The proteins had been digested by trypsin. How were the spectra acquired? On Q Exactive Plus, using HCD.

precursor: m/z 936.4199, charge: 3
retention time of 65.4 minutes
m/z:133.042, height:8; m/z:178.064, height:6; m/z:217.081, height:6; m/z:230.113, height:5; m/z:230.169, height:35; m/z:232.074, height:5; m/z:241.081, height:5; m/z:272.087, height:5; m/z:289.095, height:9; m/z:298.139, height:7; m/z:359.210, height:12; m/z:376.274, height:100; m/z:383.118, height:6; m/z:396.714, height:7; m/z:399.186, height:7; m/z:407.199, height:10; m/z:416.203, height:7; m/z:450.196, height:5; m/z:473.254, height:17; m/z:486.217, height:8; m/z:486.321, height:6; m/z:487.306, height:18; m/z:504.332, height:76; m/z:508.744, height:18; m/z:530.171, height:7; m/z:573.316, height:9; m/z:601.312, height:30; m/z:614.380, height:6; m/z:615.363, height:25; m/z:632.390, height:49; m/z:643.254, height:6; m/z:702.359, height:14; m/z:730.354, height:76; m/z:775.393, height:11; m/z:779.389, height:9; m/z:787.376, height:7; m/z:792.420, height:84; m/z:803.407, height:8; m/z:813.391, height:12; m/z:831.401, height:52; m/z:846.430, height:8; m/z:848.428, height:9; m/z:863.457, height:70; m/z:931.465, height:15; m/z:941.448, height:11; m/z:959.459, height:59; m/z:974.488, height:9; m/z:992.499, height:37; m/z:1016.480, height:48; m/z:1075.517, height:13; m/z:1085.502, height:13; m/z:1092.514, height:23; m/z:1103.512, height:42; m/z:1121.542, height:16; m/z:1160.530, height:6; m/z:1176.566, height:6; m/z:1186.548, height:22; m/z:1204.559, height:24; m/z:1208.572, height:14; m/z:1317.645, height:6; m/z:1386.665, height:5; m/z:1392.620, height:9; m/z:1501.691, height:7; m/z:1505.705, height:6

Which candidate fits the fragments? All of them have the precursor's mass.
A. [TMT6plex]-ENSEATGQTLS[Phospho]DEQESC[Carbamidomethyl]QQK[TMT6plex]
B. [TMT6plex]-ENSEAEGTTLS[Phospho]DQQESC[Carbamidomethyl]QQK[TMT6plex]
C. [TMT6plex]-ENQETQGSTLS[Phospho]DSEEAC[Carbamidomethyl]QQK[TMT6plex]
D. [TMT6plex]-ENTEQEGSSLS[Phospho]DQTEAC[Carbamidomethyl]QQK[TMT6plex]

C.

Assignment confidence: fairly high
Peak identities: 376.274 [y1 +K[TMT6plex]] | 504.332 [y2 +Q] | 632.390 [y3 +Q] | 792.420 [y4 +C[Carbamidomethyl]] | 396.714 [y4^2] | 863.457 [y5 +A] | 992.499 [y6 +E] | 1121.542 [y7 +E] | 1208.572 [y8 +S] | 359.210 [b1 +[TMT6plex]-E] | 473.254 [b2 +N] | 601.312 [b3 +Q] | 730.354 [b4 +E] | 831.401 [b5 +T] | 959.459 [b6 +Q] | 1016.480 [b7 +G] | 1103.512 [b8 +S] | 1204.559 [b9 +T] | 1317.645 [b10 +L] | 486.321 [y2-H2O] | 487.306 [y2-NH3] | 614.380 [y3-H2O] | 615.363 [y3-NH3] | 775.393 [y4-NH3] | 846.430 [y5-NH3] | 974.488 [y6-H2O] | 1392.620 [y10-H3PO4] | 1505.705 [y11-H3PO4] | 813.391 [b5-H2O] | 941.448 [b6-H2O] | 1085.502 [b8-H2O] | 1186.548 [b9-H2O] | 1386.665 [b11-H3PO4] | 1501.691 [b12-H3PO4] | 573.316 [a3] | 702.359 [a4] | 803.407 [a5] | 931.465 [a6] | 1075.517 [a8] | 1176.566 [a9] | 217.081 [SE internal] | 230.113 [TQ internal] | 232.074 [AC[Carbamidomethyl] internal] | 289.095 [C[Carbamidomethyl]Q internal] | 133.042 [imm. C(cam)] | 230.169 [whole tag]